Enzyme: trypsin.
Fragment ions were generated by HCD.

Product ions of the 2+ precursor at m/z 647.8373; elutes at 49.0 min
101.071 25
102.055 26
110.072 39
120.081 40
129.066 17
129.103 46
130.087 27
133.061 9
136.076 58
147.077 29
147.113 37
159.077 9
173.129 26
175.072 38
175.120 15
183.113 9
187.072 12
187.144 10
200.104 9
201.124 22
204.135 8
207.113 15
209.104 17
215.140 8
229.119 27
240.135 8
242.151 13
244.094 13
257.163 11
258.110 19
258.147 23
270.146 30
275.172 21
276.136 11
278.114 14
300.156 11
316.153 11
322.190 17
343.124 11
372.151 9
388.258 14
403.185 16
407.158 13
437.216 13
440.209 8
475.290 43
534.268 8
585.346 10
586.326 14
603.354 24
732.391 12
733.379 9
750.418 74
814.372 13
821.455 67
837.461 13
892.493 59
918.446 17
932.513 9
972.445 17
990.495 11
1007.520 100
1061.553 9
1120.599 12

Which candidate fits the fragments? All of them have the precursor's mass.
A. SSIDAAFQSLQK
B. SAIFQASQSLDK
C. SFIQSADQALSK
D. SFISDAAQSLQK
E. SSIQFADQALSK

The answer is A. Matches among the b and y ions: 12 for A, 2 for B, 2 for C, 5 for D and 5 for E.

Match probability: 99%
Annotated peaks: 1007.520: y9; 750.418: y6; 821.455: y7; 892.493: y8; 129.103: y1-H2O; 475.290: y4; 120.081: imm(F); 175.072: b2; 147.113: y1; 270.146: b3-H2O; 147.077: a2; 229.119: internal ID; 130.087: y1-NH3; 173.129: internal SI-CO; 101.071: imm(Q); 603.354: y5; 258.147: y2-NH3; 201.124: internal SI; 275.172: y2; 258.110: internal DAA; 403.185: b4; 388.258: y3; 586.326: y5-NH3; 242.151: internal LQ; 1120.599: y10; 187.072: internal DA; 316.153: internal SID; 257.163: y2-H2O; 990.495: y9-NH3; 300.156: internal IDA; 276.136: internal FQ; 159.077: internal DA-CO; 183.113: internal SI-H2O